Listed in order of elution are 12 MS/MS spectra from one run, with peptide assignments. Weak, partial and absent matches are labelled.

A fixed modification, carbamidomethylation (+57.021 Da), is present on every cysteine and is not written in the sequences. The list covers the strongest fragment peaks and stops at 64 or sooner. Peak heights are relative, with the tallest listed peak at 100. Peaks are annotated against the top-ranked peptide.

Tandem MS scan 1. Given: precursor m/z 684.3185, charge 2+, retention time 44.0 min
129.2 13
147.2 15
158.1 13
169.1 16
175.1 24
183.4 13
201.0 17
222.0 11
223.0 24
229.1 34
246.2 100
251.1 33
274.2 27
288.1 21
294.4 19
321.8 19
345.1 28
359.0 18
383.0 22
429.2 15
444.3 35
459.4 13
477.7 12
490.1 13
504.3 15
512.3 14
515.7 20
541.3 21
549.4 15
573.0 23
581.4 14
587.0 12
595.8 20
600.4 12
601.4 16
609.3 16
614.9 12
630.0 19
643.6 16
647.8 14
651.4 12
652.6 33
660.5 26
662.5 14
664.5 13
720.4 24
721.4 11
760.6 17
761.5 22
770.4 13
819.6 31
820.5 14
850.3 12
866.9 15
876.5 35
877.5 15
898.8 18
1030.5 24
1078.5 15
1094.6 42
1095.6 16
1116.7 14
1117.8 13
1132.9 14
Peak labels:
y1+ +R: 175.1
y4+ +GLV: 444.3
y6+ +SE: 660.5
y7+ +T: 761.5
y8+ +D: 876.5
y9++ +M[+15.9949]: 512.3
y10+ +A: 1094.6
b3+ +CIA: 345.1
y1-NH3+: 158.1
a2+: 246.2
b2+ or y2+: 274.2
y8+ M+1: 877.5
y10+ M+1: 1095.6
Putative peptide: CIAM[+15.9949]DTSEGLVR
Confidence: 99%
Cleavages seen: 7 of 11
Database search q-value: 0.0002

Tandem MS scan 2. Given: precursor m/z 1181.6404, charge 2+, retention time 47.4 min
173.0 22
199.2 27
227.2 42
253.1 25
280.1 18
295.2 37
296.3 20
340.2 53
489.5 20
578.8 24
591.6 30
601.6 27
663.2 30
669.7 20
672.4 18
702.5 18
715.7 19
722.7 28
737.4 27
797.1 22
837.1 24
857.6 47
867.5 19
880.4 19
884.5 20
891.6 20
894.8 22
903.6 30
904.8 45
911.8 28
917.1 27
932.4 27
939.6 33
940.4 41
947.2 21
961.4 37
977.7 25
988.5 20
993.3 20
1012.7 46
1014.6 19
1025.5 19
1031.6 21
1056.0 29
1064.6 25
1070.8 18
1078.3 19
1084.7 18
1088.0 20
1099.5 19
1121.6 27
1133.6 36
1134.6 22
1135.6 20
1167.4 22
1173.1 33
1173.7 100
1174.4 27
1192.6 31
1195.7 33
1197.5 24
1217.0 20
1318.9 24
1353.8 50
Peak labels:
y9+: 939.6
y12+ +GQA: 1195.7
b2+ +II: 227.2
b3+ +I: 340.2
b9+: 911.8
y7-NH3+: 737.4
y11-NH3+: 1121.6
b7-H2O+: 722.7
b9-NH3+: 894.8
a2+: 199.2
p-H2O++: 1173.1
Putative peptide: IIIISSINGQKGQAGQTNYSAAK
Confidence: 60%

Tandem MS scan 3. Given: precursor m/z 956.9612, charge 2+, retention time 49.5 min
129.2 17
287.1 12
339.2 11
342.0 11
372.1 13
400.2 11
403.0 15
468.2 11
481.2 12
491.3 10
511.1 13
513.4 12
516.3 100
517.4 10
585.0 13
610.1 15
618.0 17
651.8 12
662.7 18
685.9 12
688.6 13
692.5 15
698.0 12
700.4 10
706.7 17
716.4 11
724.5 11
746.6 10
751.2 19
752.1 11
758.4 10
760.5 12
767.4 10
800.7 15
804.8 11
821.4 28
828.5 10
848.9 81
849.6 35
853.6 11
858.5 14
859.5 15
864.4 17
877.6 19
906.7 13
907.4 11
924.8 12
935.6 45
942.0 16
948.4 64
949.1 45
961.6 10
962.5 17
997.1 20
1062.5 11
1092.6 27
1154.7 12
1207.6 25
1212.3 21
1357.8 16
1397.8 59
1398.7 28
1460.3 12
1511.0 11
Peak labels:
y5+: 516.3
y8+ +VQD: 858.5
y10+ +YA: 1092.6
y11+ +D: 1207.6
y15++: 848.9
b7+: 821.4
b10+ +YAV: 1154.7
b12+ +QD: 1397.8
p-H2O++: 948.4
y5+ M+1: 517.4
b12+ M+1: 1398.7
Putative peptide: SEGYIRDYAVQDLGNGR
Confidence: 90%
Cleavages seen: 6 of 16
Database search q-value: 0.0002

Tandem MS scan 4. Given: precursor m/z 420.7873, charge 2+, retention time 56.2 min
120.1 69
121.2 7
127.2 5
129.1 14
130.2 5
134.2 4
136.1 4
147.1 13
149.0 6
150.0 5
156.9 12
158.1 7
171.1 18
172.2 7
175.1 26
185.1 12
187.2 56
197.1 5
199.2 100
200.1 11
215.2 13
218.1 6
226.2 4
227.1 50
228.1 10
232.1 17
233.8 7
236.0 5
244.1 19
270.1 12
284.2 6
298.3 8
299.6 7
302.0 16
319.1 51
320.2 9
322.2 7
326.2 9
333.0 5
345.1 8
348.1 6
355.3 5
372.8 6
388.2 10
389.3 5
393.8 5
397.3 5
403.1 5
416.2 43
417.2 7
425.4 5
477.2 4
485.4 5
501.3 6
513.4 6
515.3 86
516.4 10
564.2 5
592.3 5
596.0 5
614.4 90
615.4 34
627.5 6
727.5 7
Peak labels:
y1+ +R: 175.1
y2+ +G: 232.1
y3+ +I: 345.1
y4+ +A: 416.2
y5+ +V: 515.3
y6+ +V: 614.4
y7+ +L: 727.5
b2+ +LL: 227.1
b3+ +V: 326.2
b4+ +V: 425.4
a2+: 199.2
a4+: 397.3
y4+ M+1: 417.2
y5+ M+1: 516.4
y6+ M+1: 615.4
Putative peptide: LLVVAIGR
Confidence: 99%
Cleavages seen: 7 of 7
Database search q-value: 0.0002

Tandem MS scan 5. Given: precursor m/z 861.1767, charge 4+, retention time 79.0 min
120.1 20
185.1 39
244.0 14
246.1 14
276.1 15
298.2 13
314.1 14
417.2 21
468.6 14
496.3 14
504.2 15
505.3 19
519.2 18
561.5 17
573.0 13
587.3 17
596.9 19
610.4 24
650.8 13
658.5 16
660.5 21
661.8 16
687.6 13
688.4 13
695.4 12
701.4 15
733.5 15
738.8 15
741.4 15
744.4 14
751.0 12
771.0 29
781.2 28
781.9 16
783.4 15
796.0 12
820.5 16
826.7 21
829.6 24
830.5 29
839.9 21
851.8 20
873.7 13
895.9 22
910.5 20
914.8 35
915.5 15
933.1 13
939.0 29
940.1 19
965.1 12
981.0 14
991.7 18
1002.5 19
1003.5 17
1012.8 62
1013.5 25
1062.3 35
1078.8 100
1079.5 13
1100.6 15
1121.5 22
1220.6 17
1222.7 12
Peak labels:
y4+: 519.2
y7+ +PNV: 829.6
y16++: 895.9
y17++ +S: 939.0
y18++ +F: 1012.8
b9++: 504.2
b11+ +GG: 1121.5
b11++: 561.5
b12+ +V: 1220.6
b15++ +VVF: 783.4
b13++ or y11++: 660.5
b21++ or y19++: 1062.3
imm F: 120.1
Putative peptide: KLANYTQMGGGVVVFSLDGKGPYDDPNVGEWK
Confidence: 90%
Cleavages seen: 8 of 31
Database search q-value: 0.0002

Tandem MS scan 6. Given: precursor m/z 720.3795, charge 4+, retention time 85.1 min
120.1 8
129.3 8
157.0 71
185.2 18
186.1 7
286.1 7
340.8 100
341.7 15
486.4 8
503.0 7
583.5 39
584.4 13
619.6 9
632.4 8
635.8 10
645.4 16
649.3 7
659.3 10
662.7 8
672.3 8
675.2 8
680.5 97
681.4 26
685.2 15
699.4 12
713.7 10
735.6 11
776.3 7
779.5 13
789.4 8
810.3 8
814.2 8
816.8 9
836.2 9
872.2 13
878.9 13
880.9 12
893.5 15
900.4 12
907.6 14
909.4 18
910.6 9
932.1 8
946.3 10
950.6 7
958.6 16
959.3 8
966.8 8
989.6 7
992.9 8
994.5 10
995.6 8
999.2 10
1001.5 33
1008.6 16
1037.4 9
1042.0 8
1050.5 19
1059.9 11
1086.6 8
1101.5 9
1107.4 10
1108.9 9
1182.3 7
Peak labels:
y4+: 486.4
y5+ +P: 583.5
y6+ +P: 680.5
y6++: 340.8
y7+ +V: 779.5
y19++: 1059.9
b2+ +AL: 185.2
y1-H2O+ or a2+: 157.0
imm F: 120.1
y5+ M+1: 584.4
y6+ M+1: 681.4
Putative peptide: ALGQFMLDLHTGEHGYTEVVPPVLVR
Confidence: 90%
Cleavages seen: 6 of 25
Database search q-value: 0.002

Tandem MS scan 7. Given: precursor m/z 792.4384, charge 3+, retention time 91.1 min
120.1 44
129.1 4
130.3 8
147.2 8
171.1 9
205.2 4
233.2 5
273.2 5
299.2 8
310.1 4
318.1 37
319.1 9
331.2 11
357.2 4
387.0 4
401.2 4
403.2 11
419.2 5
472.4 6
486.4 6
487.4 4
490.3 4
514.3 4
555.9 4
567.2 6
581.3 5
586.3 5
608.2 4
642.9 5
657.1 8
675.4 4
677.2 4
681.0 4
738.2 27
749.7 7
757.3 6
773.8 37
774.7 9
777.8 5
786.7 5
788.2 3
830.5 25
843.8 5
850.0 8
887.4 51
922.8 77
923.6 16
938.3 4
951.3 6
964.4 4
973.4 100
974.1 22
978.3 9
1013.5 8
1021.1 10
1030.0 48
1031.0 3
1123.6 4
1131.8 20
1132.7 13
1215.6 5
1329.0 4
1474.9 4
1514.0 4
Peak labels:
y1+ +K: 147.2
y3+ +AL: 331.2
y13+: 1474.9
y13++: 738.2
y14++ +A: 773.8
y16++ +NL: 887.4
y17++ +A: 922.8
y18++ +T: 973.4
y19++ +L: 1030.0
y21++ +GF: 1131.8
b2+ +IG: 171.1
b3+ +F: 318.1
b8+: 830.5
y1-H2O+: 129.1
y10-H2O+: 1123.6
b5-H2O+: 514.3
a4+: 403.2
imm F: 120.1
Putative peptide: IGFLTANLAYGLERPELADALK
Confidence: 99%
Cleavages seen: 10 of 21
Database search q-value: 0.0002

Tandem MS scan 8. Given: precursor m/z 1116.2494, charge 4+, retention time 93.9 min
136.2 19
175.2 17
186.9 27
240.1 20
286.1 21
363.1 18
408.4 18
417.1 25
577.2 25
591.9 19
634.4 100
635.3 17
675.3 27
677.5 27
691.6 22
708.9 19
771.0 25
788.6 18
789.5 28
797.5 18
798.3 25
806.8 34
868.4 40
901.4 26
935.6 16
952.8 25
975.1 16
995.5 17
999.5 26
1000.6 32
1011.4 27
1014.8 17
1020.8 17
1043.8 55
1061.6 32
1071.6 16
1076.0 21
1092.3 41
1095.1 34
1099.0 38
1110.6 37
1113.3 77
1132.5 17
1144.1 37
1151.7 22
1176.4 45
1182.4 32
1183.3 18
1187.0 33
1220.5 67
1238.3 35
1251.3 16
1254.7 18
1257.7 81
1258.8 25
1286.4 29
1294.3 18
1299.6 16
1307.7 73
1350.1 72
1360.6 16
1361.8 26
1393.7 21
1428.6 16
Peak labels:
y1+ +R: 175.2
y3+ +ST: 363.1
y5+ +VD: 577.2
y6+ +G: 634.4
y7+ +Y: 797.5
y8+ +A: 868.4
y9+ +M: 999.5
y33+++: 1257.7
b2+ +EG: 186.9
b3+ +V: 286.1
b4+ +M: 417.1
b21++: 1220.5
b6-H2O+: 675.3
b7-H2O+: 788.6
b8-H2O+: 901.4
imm Y: 136.2
y6+ M+1: 635.3
Putative peptide: EGVMEFLLINHPLDCPICDQGGHCDLQDQAMAYGVDSTR
Confidence: 90%
Cleavages seen: 12 of 38
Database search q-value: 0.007

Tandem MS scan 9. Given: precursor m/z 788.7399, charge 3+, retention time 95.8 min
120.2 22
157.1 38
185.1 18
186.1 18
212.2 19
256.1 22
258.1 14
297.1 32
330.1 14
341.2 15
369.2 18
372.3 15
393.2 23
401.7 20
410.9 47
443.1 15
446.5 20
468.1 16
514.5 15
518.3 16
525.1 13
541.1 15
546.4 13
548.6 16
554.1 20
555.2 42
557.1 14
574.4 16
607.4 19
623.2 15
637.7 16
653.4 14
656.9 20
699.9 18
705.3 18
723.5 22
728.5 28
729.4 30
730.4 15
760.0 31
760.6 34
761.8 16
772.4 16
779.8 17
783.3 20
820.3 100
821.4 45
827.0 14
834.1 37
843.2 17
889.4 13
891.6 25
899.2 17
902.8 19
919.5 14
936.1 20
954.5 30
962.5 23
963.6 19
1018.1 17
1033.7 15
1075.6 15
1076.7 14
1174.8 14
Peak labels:
y3+ +AFR: 393.2
y6+ +NTD: 723.5
y7+ +P: 820.3
y7++: 410.9
y8+ +A: 891.6
y8++: 446.5
y9+ +A: 962.5
b2+ +AI: 185.1
b3+ +A: 256.1
b7+: 760.6
y6-H2O+: 705.3
b14-H2O++: 728.5
a2+ or y1-H2O+: 157.1
imm F: 120.2
Putative peptide: AIAPLFFSINQEAAAPNTDAFR
Confidence: 90%
Cleavages seen: 8 of 21
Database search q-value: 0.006

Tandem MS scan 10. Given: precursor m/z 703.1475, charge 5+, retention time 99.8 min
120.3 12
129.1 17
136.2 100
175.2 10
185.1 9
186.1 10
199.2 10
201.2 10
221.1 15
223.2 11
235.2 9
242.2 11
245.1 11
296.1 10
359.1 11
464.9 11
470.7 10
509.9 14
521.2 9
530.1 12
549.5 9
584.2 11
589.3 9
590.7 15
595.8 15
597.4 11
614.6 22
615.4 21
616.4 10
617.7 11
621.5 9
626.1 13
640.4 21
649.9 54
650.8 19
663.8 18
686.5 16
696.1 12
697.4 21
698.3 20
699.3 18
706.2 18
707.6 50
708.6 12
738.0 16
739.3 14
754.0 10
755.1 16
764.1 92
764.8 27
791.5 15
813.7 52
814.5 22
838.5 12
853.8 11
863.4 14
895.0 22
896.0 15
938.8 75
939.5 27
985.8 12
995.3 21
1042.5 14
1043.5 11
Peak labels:
y1+ +R: 175.2
y3+ +LA: 359.1
y7+: 791.5
y8++ +H: 464.9
y10+ +GG: 1042.5
y13++ +AGK: 649.9
y14++ +D: 707.6
y15++ +L: 764.1
y16++ +V: 813.7
y17++ +Y: 895.0
y18++ +S: 938.8
y19++ +I: 995.3
b2+ +YG: 221.1
b11++: 640.4
imm Y: 136.2
y10+ M+1: 1043.5
Putative peptide: YGIDVRPFDDTMLISYVLDAGKGGHGMDELAR
Confidence: 99%
Cleavages seen: 14 of 31
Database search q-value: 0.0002

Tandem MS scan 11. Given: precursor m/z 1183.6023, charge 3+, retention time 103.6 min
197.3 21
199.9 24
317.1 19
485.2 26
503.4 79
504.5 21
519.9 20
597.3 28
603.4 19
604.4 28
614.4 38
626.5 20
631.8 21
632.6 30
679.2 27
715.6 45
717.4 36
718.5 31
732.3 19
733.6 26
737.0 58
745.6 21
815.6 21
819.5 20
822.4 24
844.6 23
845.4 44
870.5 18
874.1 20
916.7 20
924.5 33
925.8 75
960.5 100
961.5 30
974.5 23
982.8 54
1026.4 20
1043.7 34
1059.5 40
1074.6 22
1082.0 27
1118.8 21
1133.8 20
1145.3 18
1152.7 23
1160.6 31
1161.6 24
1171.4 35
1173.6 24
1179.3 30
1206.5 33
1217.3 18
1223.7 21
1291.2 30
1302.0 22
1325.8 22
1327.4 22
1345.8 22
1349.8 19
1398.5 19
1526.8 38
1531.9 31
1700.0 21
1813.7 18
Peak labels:
y3+ +AAR: 317.1
y5+ +GE: 503.4
y7+ +DV: 717.4
y8+ +Q: 845.4
y9+ +D: 960.5
y10+ +V: 1059.5
y11+ +F: 1206.5
y17++: 925.8
b6+: 632.6
b7+ +I: 745.6
b8+ +V: 844.6
b10+ +ET: 1074.6
b13+ +TGL: 1345.8
b15+ +AD: 1531.9
b17+ +PA: 1700.0
y5-H2O+: 485.2
y17-H2O++: 916.7
b6-H2O+: 614.4
y5+ M+1: 504.5
y9+ M+1: 961.5
Putative peptide: GKFDAIIVETTGLADPAPVAQTFFVDQDVGEAAR
Confidence: 90%
Cleavages seen: 14 of 33
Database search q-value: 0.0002

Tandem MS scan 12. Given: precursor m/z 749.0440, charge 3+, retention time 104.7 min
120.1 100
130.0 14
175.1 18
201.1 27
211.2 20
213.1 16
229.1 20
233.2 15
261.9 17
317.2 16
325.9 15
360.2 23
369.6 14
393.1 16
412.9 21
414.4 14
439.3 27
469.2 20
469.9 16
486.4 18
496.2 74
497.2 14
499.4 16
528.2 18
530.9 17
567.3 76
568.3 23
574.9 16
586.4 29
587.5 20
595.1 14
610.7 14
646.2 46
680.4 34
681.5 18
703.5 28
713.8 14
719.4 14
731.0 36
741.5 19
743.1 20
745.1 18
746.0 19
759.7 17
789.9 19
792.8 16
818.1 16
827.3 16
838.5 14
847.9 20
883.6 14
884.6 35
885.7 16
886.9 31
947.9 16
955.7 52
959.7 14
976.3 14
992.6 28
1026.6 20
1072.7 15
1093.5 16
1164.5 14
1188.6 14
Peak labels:
y1+ +R: 175.1
y3+ +YT: 439.3
y4+ +G: 496.2
y5+ +A: 567.3
y6+ +L: 680.4
y7++ +F: 414.4
y8+ +G: 884.6
y9+ +A: 955.7
y10+ +A: 1026.6
b2+ +EV: 229.1
b11+: 1072.7
b12++ +F: 610.7
b13++ +A: 646.2
b2-H2O+: 211.2
a2+: 201.1
imm F: 120.1
y4+ M+1: 497.2
y5+ M+1: 568.3
y8+ M+1: 885.7
Putative peptide: EVIDTTGAGDLFAAGFLAGYTR
Confidence: 99%
Cleavages seen: 11 of 21
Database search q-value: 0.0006

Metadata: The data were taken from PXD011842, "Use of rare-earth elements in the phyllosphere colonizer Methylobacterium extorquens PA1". The sample was obtained from Methylorubrum extorquens PA1. The sample: strain: PA1; material: bacterial cells. The sample was digested using trypsin. Mass spectrometer: Orbitrap Fusion. Fragmentation method: HCD. MS2 resolution: low (0.5 m/z tolerance).